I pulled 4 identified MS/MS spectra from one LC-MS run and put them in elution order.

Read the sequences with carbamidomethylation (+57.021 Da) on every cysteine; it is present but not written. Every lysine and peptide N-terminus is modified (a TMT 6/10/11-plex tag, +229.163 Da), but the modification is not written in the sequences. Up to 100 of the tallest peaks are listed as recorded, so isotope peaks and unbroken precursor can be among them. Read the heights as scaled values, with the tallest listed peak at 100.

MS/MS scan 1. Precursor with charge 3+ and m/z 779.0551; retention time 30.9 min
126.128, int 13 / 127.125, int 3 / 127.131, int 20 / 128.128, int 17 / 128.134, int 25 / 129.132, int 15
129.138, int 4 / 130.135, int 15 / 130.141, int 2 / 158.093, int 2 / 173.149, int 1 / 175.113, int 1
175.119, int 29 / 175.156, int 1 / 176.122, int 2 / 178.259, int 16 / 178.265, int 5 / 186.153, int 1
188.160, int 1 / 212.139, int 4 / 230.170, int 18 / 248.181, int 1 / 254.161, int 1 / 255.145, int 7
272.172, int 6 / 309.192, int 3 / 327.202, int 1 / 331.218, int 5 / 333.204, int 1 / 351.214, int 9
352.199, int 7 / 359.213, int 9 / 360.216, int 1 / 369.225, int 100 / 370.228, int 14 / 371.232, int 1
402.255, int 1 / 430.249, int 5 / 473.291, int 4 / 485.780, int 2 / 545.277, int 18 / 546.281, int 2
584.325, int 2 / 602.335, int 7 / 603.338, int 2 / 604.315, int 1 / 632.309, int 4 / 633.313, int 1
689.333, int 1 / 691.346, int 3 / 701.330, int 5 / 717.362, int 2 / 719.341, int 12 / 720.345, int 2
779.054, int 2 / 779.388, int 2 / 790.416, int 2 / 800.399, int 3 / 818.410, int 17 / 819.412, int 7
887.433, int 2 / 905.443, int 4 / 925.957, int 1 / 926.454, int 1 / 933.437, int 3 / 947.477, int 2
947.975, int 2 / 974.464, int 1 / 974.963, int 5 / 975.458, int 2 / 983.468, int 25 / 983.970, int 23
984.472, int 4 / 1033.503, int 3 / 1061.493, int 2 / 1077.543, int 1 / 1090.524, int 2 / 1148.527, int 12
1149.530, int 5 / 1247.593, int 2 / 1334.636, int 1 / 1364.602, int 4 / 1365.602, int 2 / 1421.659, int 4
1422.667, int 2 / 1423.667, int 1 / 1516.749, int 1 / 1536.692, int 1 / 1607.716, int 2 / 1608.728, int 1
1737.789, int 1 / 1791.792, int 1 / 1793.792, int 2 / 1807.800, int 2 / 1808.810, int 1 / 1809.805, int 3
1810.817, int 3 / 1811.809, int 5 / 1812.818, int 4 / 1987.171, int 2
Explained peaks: y3 (369.23); y1 (175.12); b14++ (983.47); reporter (128.13); b14++ isotope (983.97); reporter (127.13); cleaved tag (230.17); b3 (545.28); b6 (818.41); reporter (128.13); reporter (129.13); reporter (130.14); y3 isotope (370.23); reporter (126.13); b5 (719.34); b9 (1148.53); y3-H2O (351.21); b1 (359.21); y3-NH3 (352.20); int DEK (602.34); b6 isotope (819.41); y2-NH3 (255.15); y2 (272.17); b9 isotope (1149.53); a1 (331.22); b2 (430.25); b5-H2O (701.33); b14-NH3++ (974.96); b11 (1364.60); b14++ 2nd isotope (984.47); b4 (632.31); int KD (473.29); b7 (905.44); reporter (129.14); reporter (127.13); b8 (1033.50); b6-H2O (800.40); a5 (691.35); b5 isotope (720.35); b14-NH3++ isotope (975.46); reporter (130.14); b7-H2O (887.43); b11 isotope (1365.60); b3 isotope (546.28); int DEK isotope (603.34); a6 (790.42); y1-NH3 (158.09); y1 isotope (176.12); int DEKD (717.36); int DEK-H2O (584.33); y6++ (485.78); b13++ isotope (926.45); b13++ (925.96); b14-H2O++ (974.46); b1 isotope (360.22); y11 (1516.75); y3 2nd isotope (371.23); b4 isotope (633.31); a4 (604.32); a2 (402.26); y2-H2O (254.16)
Peptide candidates:
- EADSSVSQDTDEKDPPR via the M+1 peak, firm, 99%

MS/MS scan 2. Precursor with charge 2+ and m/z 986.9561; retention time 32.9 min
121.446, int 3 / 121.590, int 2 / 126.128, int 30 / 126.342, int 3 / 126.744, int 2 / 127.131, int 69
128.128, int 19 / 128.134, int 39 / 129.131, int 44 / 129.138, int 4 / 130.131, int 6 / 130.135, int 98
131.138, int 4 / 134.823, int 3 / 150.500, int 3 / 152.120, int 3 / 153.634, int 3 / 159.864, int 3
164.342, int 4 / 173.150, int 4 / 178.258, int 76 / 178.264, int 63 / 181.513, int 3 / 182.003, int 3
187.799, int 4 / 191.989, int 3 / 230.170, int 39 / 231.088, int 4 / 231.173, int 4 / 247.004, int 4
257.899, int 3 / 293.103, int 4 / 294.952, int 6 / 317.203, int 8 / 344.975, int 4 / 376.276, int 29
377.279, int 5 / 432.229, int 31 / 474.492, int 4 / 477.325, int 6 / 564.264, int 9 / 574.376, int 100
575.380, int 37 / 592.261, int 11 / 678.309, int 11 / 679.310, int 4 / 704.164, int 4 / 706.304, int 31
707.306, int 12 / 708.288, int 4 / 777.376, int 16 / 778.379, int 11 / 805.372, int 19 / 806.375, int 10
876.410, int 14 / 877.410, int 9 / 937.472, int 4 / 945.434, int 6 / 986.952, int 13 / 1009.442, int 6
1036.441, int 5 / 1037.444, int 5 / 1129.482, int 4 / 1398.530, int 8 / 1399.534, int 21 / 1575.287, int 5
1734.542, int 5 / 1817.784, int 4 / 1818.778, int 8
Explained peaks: y3 (574.38); reporter (130.14); reporter (127.13); reporter (129.13); reporter (128.13); cleaved tag (230.17); y3 isotope (575.38); b2 (432.23); b4 (706.30); reporter (126.13); y1 (376.28); b10 isotope (1399.53); b5 (805.37); reporter (128.13); a5 (777.38); b6 (876.41); b4 isotope (707.31); a4 (678.31); a5 isotope (778.38); b3 (592.26); b5 isotope (806.38); b6 isotope (877.41); a3 (564.26); b10 (1398.53); b1 (317.20); reporter (130.13); y2 (477.33); b7 (1036.44); b7 isotope (1037.44); y1 isotope (377.28); reporter (129.14); cleaved tag isotope (231.17); reporter (131.14); a4 isotope (679.31)
Peptide candidates:
- SDCNVACSCDPTK via the M+1 peak, firm, 99%

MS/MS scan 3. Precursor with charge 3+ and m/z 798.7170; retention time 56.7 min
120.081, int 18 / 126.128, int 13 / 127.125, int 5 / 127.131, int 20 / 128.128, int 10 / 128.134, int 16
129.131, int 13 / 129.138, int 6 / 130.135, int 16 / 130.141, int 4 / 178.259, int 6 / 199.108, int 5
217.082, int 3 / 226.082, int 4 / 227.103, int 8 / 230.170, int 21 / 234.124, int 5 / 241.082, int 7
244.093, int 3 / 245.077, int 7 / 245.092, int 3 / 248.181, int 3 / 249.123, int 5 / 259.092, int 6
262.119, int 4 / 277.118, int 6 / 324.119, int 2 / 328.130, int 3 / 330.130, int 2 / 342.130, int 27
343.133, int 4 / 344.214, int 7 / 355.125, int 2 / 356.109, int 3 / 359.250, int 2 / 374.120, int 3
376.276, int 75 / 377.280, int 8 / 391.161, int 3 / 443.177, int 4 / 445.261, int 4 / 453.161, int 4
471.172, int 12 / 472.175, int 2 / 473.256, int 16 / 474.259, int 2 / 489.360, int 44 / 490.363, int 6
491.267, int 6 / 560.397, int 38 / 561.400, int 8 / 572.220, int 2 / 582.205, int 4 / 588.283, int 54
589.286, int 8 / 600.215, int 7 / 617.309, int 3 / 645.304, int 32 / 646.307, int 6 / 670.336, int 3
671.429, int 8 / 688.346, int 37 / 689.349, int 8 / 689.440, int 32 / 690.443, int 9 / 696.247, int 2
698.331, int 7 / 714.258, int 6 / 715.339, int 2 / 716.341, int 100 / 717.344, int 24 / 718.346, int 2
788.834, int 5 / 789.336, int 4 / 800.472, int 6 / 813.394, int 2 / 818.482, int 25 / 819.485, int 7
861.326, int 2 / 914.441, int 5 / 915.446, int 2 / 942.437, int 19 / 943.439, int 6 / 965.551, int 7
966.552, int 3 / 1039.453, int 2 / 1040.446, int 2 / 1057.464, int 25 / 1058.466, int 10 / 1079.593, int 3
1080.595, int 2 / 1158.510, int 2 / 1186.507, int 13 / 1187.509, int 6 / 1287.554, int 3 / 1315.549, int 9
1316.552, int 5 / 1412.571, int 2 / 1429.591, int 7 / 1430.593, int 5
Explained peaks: b5 (716.34); y1 (376.28); b3 (588.28); y2 (489.36); y3 (560.40); a5 (688.35); b4 (645.30); y4 (689.44); int PED (342.13); b8 (1057.46); y5 (818.48); b5 isotope (717.34); cleaved tag (230.17); reporter (127.13); b7 (942.44); imm. F (120.08); reporter (130.14); b2 (473.26); reporter (128.13); reporter (129.13); reporter (126.13); b9 (1186.51); int PEDE (471.17); reporter (128.13); b8 isotope (1058.47); b10 (1315.55); y4 isotope (690.44); b3 isotope (589.29); y4-H2O (671.43); int PE (227.10); y3 isotope (561.40); a5 isotope (689.35); y1 isotope (377.28); int PEDEE (600.22); int EN(deam) (245.08); b5-H2O (698.33); y5 isotope (819.49); b11 (1429.59); b1 (344.21); y6 (965.55); int EE-H2O (241.08); int EE (259.09); y5-H2O (800.47); int PEDEEN (714.26); y2 isotope (490.36); reporter (129.14); b9 isotope (1187.51); int FE (277.12); b4 isotope (646.31); b7 isotope (943.44); reporter (127.13); b10 isotope (1316.55); int NF-CO (234.12); int FE-CO (249.12); a7 (914.44); b11 isotope (1430.59); int PE-CO (199.11); a2 (445.26); int EN-H2O (226.08); int NF (262.12); reporter (130.14); int PED isotope (343.13); int ENF (391.16); int EN(deam)-CO (217.08); int EN (244.09); a4 (617.31); int EDE-H2O (356.11); y7 (1079.59); int EDE (374.12); a10 (1287.55); y6 isotope (966.55); b5 2nd isotope (718.35); a9 (1158.51); int EEA (330.13); b11-NH3 (1412.57); b2 isotope (474.26); int PEDE isotope (472.18); b8-H2O (1039.45); int PED-H2O (324.12); y1-NH3 (359.25); a7 isotope (915.45); b6 (813.39); y7 isotope (1080.60)
Peptide candidates:
- NEN(deam)GAPEDEENFEEAIK, firm, 99%

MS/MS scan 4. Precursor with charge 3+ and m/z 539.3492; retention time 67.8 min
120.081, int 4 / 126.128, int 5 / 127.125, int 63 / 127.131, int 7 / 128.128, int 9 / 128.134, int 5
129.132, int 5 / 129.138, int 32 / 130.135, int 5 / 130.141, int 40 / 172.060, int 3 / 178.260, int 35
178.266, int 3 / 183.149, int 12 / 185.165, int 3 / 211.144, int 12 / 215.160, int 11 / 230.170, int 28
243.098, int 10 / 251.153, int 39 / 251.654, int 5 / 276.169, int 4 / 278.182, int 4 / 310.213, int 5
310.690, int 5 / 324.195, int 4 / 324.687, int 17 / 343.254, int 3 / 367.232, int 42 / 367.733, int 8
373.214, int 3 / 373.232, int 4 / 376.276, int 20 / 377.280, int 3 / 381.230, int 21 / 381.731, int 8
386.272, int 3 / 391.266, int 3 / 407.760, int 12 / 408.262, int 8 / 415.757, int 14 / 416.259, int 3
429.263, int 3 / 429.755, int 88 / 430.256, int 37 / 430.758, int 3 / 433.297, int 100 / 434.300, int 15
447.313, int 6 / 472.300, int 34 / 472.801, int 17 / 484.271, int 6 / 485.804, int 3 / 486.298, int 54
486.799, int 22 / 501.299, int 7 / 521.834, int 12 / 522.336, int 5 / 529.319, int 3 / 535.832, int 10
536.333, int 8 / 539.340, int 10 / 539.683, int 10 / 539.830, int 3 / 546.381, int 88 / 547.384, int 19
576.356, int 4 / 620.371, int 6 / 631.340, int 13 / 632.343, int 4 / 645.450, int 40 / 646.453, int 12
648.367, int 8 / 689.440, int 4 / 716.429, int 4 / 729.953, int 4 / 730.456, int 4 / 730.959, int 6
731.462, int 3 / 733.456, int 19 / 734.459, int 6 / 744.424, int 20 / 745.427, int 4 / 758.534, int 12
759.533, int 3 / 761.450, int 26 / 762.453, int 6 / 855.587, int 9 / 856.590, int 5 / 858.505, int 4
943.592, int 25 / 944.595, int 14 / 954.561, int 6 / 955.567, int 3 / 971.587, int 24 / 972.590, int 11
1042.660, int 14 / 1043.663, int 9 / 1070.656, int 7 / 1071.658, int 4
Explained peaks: y2 (433.30); y3 (546.38); b5++ (429.76); reporter (127.13); b6++ (486.30); reporter (130.14); y4 (645.45); b2++ (251.15); b5++ isotope (430.26); reporter (129.14); cleaved tag (230.17); b4 (761.45); a6 (943.59); b6 (971.59); b6++ isotope (486.80); b4++ (381.23); b4-NH3 (744.42); y1 (376.28); y3 isotope (547.38); a4 (733.46); b3++ (324.69); y2 isotope (434.30); a7 (1042.66); a6 isotope (944.60); b3-NH3 (631.34); int LP-CO (183.15); int LP (211.14); y5 (758.53); y4 isotope (646.45); b6 isotope (972.59); b7++ (535.83); a7 isotope (1043.66); y6 (855.59); reporter (128.13); b4++ isotope (381.73); b3 (648.37); b7++ isotope (536.33); b7 (1070.66); b2 (501.30); reporter (127.13); b2-NH3 (484.27); b4 isotope (762.45); a3 (620.37); a4 isotope (734.46); b6-NH3 (954.56); reporter (128.13); int PLV (310.21); reporter (130.14); reporter (129.13); y6 isotope (856.59); reporter (126.13); b2++ isotope (251.65); imm. F (120.08); b7 isotope (1071.66); b4-NH3 isotope (745.43); b3-NH3 isotope (632.34); b5 (858.51); b6-NH3 isotope (955.57); y5 isotope (759.53); b1 (386.27); y1 isotope (377.28); b5++ 2nd isotope (430.76)
Peptide candidates:
- RDFLPLVLGK, firm, 99%

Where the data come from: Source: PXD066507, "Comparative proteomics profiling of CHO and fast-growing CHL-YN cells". The biological material was derived from Cricetulus griseus. Recorded for this sample: tmt channels: CHO-K1-IgG cells, CHL-YN-IgG cells, lung tissue (triplicates); fraction: 23. Proteolysis was carried out with trypsin. Instrument = Orbitrap Fusion Lumos; fragmentation = HCD.